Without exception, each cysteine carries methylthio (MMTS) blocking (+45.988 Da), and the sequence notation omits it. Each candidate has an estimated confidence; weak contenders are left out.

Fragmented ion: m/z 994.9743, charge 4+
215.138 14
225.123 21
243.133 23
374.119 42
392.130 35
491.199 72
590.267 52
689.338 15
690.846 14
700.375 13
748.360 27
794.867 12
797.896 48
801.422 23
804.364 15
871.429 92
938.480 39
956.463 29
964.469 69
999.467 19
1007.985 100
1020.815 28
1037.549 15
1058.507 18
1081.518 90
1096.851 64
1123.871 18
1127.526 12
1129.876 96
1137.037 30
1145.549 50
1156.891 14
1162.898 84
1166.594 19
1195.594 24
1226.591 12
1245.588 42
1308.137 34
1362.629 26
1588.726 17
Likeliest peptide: [Acetyl]-VTCVVVDISKDDPEVQFSWFVDDVEVHTAQTQPR, fairly high, 85%
Elemental formula: C175H266N44O58S2
Monoisotopic mass: 3975.8659 Da
Precursor error: +0.6 ppm
Bond coverage: 22 of 33
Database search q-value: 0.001
Residues the ladder does not order: V1-T2, S9-D12, P13-E14, D23-V24, A29-R34
Assigned peaks: 215.138 a2, 225.123 b2-H2O, 243.133 b2, 374.119 b3-H2O, 392.130 b3, 491.199 b4, 590.267 b5, 689.338 b6, 690.846 y12++, 700.375 y6, 748.360 y13++, 794.867 b14++, 797.896 y14++, 801.422 y7, 804.364 b7, 871.429 y15++, 938.480 y8, 964.469 y16++, 999.467 y17-NH3++, 1007.985 y17++, 1020.815 y26+++, 1037.549 y9, 1058.507 y27+++, 1081.518 y18++, 1096.851 y28+++, 1129.876 y29+++, 1137.037 y19-NH3++, 1145.549 y19++, 1162.898 y30+++, 1166.594 y10, 1245.588 y32+++, 1308.137 y22++, 1362.629 b12, 1588.726 b14

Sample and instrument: Digestion was done with trypsin. Measurements were performed with LTQ Orbitrap Elite as the instrument.